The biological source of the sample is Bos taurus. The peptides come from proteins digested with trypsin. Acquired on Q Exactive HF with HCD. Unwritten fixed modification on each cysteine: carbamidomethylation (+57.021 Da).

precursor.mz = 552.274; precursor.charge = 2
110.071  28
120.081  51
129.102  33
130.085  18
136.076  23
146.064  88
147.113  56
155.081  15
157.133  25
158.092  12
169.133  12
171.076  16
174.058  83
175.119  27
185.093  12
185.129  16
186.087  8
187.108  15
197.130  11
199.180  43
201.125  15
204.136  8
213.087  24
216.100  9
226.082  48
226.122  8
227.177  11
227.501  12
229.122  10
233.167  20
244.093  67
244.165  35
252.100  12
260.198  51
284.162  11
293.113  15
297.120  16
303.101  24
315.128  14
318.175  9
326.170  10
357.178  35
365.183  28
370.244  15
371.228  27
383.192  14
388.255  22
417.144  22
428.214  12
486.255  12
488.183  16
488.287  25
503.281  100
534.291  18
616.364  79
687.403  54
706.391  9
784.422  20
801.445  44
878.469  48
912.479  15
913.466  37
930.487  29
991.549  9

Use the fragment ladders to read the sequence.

Precursor neutral mass is 1102.533 Da (m/z 552.274, charge state 2+).

y ladder (C-terminus first), start = water + proton (19.018):
y1 147.113: +128.095 = K
y2 260.198: +113.085 = L/I
y3 388.255: +128.057 = Q
y4 503.281: +115.026 = D
y5 616.364: +113.083 = L/I
y6 687.403: +71.039 = A
y7 801.445: +114.042 = N
y8 930.487: +129.042 = E
How far from the last y ion to MH+? 173.05 = M(+15.99) with the terminal +26.02

b series (read from the N-terminus; start 1.007, a proton):
b1 174.058: +173.051 = M(+15.99) with the terminal +26.02
b2 303.101: +129.043 = E
b3 417.144: +114.043 = N
b4 488.183: +71.039 = A

The spectrum matches (+26.02)-M(+15.99)ENALDQLK, whose calculated mass is 1102.533 Da. The mass differences alone cannot distinguish L from I.

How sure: 90%
Ion assignments: y1 = 147.11, y2 = 260.20, y3 = 388.26, y4 = 503.28, y5 = 616.36, y6 = 687.40, y7 = 801.45, y8 = 930.49, b1 = 174.06, b2 = 303.10, b3 = 417.14, b4 = 488.18, y1-H2O = 129.10, y1-NH3 = 130.09, y3-H2O = 370.24, y3-NH3 = 371.23, y4-NH3 = 486.26, y7-NH3 = 784.42, y8-H2O = 912.48, y8-NH3 = 913.47, a1 = 146.06, internal AL-CO = 157.13, internal NA-CO = 158.09, internal AL = 185.13, internal NA = 186.09, internal EN-CO = 216.10, internal EN-H2O = 226.08, internal EN = 244.09, internal ENA-H2O = 297.12, internal ENA = 315.13, internal LDQ = 357.18, internal ENAL = 428.21